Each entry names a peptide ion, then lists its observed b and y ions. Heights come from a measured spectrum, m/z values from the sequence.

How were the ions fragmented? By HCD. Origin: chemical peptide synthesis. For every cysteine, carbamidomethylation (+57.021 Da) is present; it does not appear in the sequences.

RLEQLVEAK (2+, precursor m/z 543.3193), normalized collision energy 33
868.489 100 [b7]; 218.150 61 [y2]; 640.378 51 [b5]
739.446 50 [b6]; 147.113 32 [y1]; 939.526 30 [b8]
527.294 24 [b4]; 347.193 12 [y3]; 320.692 7 [b5++]
399.235 6 [b3]; 370.227 5 [b6++]; 446.261 5 [y4]
264.150 2 [b4++]; 434.748 2 [b7++]; 687.404 2 [y6]
816.446 2 [y7]; 929.530 2 [y8]; 559.345 1 [y5]

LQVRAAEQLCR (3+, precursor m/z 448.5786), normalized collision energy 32
551.793 100 [y9++]; 615.822 92 [y10++]; 448.234 20 [y3]
175.119 12 [y1]; 576.292 12 [y4]; 335.150 11 [y2]
502.259 10 [y8++]; 242.150 9 [b2]; 768.436 9 [b7]
847.409 7 [y7]; 705.335 6 [y5]; 896.495 5 [b8]
776.372 4 [y6]

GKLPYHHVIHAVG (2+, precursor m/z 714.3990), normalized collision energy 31
627.349 100 [b11++]; 591.830 62 [b10++]; 1129.590 51 [y10]
676.883 49 [b12++]; 186.124 45 [b2]; 299.208 37 [b3]
565.299 34 [y10++]; 383.204 27 [y4]; 1045.594 26 [b9]
696.383 18 [b6]; 621.841 17 [y11++]; 732.415 14 [y7]
932.510 14 [b8]; 869.474 13 [y8]; 496.288 7 [y5]
523.301 6 [b9++]; 595.356 6 [y6]; 435.241 5 [y8++]
559.324 4 [b5]

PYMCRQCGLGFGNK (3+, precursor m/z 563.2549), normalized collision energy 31
714.321 100 [y12++]; 795.852 88 [y13++]; 233.126 54 [y4++]
648.800 24 [y11++]; 261.123 23 [b2]; 522.267 14 [y5]
147.113 11 [y1]; 318.177 9 [y3]; 692.373 7 [y7]
261.156 6 [y2]; 612.260 6 [b10++]; 568.785 5 [y10++]
465.246 4 [y4]; 527.207 4 [b8++]; 635.351 3 [y6]
852.403 3 [y8]; 392.164 2 [b3]; 498.696 2 [b7++]
583.749 2 [b9++]; 708.296 2 [b5]; 836.354 2 [b6]
1053.406 2 [b8]; 1223.512 2 [b10]; 354.651 1 [b5++]
418.681 1 [b6++]; 1166.490 1 [b9]

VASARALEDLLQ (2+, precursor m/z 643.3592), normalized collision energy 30
147.076 100 [y1]; 1139.642 62 [b11]; 1026.558 60 [b10]
913.474 51 [b9]; 260.160 36 [y2]; 457.241 13 [b9++]
798.447 8 [b8]; 171.113 6 [b2]; 669.404 6 [b7]
513.783 4 [b10++]; 1115.605 4 [y10]; 485.283 3 [b5]
556.320 2 [b6]

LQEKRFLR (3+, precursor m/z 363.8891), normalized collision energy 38
175.119 100 [y1]; 360.237 27 [y5++]; 488.788 24 [y7++]
435.271 18 [y3]; 288.203 15 [y2]; 424.759 10 [y6++]
802.457 5 [b6]; 296.190 4 [y4++]; 242.150 2 [b2]

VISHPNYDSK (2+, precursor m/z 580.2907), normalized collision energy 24
234.145 100 [y2]; 723.331 88 [y6]; 474.215 86 [y8++]
926.437 85 [b8]; 947.422 63 [y8]; 437.251 30 [b4]
530.757 27 [y9++]; 213.160 25 [b2]; 430.698 20 [y7++]
860.390 13 [y7]; 147.113 8 [y1]; 300.192 8 [b3]
1013.469 8 [b9]; 349.172 3 [y3]; 626.278 3 [y5]
811.410 3 [b7]; 512.235 2 [y4]; 1060.506 2 [y9]
648.346 1 [b6]